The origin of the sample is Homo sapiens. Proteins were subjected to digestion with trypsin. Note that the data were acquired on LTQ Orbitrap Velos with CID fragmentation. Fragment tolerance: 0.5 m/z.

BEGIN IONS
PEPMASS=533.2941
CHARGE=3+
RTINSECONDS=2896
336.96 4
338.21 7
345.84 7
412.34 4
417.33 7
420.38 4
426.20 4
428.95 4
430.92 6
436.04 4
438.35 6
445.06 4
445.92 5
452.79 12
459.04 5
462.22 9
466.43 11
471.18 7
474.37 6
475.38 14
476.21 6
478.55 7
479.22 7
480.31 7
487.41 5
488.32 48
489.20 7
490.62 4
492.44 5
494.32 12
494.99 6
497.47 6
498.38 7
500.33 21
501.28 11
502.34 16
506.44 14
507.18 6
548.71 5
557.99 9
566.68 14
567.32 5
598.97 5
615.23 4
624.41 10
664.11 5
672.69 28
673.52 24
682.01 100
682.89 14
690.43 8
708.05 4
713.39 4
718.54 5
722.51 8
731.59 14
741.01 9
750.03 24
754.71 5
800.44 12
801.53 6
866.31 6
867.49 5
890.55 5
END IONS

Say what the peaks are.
{"438.35": "y3 +K(+8)FK(+8)", "566.68": "y9++", "624.41": "y10++ +D", "682.01": "y11++ +D", "750.03": "y12++ +K(+8)", "500.33": "y12+++", "466.43": "b4", "722.51": "b12++", "557.99": "y9-H2O++", "741.01": "y12-H2O++"}

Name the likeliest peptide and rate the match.
1) VK(+8)DDIESLHDK(+8)FK(+8) | 0.99

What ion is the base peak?
Peak m/z 682.01 -> y11++: the last 11 residues (DDIESLHDKFK), charge 2+.

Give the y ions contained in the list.
y3, y9, y10, y11 and y12.